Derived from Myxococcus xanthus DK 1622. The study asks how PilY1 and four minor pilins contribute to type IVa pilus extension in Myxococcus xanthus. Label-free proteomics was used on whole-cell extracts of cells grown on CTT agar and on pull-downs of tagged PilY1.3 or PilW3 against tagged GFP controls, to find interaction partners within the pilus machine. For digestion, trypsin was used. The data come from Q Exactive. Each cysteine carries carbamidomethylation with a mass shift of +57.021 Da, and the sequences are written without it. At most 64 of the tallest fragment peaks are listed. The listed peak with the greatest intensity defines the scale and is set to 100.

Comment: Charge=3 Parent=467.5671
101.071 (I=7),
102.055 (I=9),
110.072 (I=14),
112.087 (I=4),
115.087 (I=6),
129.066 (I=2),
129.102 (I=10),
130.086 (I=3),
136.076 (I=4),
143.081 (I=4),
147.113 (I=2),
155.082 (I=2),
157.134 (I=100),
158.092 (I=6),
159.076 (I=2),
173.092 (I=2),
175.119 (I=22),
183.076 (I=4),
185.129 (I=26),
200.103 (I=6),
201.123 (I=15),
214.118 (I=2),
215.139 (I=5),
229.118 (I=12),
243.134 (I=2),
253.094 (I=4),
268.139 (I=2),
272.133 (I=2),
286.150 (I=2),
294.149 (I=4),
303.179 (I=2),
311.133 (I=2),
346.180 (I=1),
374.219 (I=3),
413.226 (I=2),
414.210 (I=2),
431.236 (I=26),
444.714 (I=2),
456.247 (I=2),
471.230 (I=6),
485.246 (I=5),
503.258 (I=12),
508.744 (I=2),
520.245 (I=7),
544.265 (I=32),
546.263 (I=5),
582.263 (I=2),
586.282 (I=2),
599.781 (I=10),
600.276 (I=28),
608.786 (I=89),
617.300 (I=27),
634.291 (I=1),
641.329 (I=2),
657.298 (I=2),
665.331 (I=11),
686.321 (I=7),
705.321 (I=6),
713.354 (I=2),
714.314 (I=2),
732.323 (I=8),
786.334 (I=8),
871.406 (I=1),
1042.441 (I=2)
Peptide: ALEAQRDADQQR
Reliability: 99%
Lower-ranked matches: none found
Modified residues: none; Calculated mass: 1399.6804 Da; Mass error: -0.7 ppm; Intensity explained: 75%; Source protein: Uncharacterized protein (MXAN_4157, Q1D4U1); Species: Myxococcus xanthus; Neutral mass: 1399.679 Da; Order not shown by the fragments: none
Fragment assignments: {"101.071": "Imm-Q", "102.055": "Imm-E", "112.087": "Imm-R-NH3", "157.134": "a2", "158.092": "y1-NH3", "175.119": "y1", "185.129": "b2", "200.103": "int(AQ)", "215.139": "int(LE-CO)", "243.134": "int(LE)", "272.133": "int(RD)", "286.150": "y2-NH3", "303.179": "y2", "413.226": "y3-H2O", "414.210": "y3-NH3", "431.236": "y3", "444.714": "y7++", "471.230": "int(AQRD)", "485.246": "int(EAQR)", "508.744": "y8++", "544.265": "y9++", "546.263": "y4", "599.781": "y10-H2O++", "600.276": "y5-NH3", "608.786": "y10++", "617.300": "y5", "665.331": "y11++", "714.314": "y6-H2O", "732.323": "y6", "871.406": "y7-NH3"}